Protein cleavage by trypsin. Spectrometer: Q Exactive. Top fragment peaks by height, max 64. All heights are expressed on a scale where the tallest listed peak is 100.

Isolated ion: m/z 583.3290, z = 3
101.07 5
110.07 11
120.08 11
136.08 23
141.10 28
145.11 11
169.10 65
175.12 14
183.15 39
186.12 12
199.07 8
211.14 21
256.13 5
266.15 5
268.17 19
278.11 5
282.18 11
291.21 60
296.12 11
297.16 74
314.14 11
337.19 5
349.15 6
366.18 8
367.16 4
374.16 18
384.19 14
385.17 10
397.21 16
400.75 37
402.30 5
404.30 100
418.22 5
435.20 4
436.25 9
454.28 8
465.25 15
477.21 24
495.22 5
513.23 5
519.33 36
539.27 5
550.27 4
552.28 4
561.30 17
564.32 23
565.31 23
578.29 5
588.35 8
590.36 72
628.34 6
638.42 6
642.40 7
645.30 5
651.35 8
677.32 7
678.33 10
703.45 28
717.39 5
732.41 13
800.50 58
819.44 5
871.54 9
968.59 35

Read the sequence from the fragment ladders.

A neutral mass of 1746.965 Da follows from the precursor at m/z 583.3290 with charge 3+.

With water plus a proton (19.018) as the starting point, the y ladder from the C-terminus reads:
y1 291.21: +272.19 = K(+144.10)
y2 404.30: +113.09 = L/I
y3 519.33: +115.03 = D
y4 590.36: +71.03 = A
y5 703.45: +113.09 = L/I
y6 800.50: +97.05 = P
y7 871.54: +71.04 = A
y8 968.59: +97.05 = P
MH+ - last y ion: 779.38 = an unread stretch

From a start of one proton (1.007), the b ions read from the N-terminal end:
b ion 314.14: +313.13 = an unread stretch
b ion 385.17: +71.03 = A
b ion 513.23: +128.06 = Q

From b 513.23, y 968.59 and the neutral mass: 267.16 = an unread stretch

Together the steps give [gap 313.13]AQ[gap 267.16]PAPLADLK(+144.10), with each open stretch written as its mass. Leu and Ile weigh the same, so both are written L.

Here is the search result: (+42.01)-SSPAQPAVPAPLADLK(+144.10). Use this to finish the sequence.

313.13: (+42.01)-SSP, 313.127 by calculation
267.16: PAV, 267.158 by calculation
The whole peptide comes to 1746.964 Da, against 1746.965 measured.

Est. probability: 0.99
Peak identities: 101.07: Q immonium, 141.10: int(PA-CO), 145.11: whole tag, 169.10: int(PA), 183.15: int(PL-CO), 199.07: b2-H2O, 211.14: int(PL), 256.13: int(SPA), 266.15: int(PAP), 268.17: int(PAV), 282.18: int(APL), 291.21: y1, 296.12: b3-H2O, 297.16: int(PAQ), 314.14: b3, 367.16: b4-H2O, 384.19: int(SPAQ), 385.17: b4, 397.21: int(PLAD), 400.75: y6^2+, 404.30: y2, 436.25: int(PAVPA), 465.25: int(PAQPA), 495.22: b5-H2O, 513.23: b5, 519.33: y3, 564.32: int(PAQPAV), 590.36: y4, 703.45: y5, 800.50: y6, 871.54: y7, 968.59: y8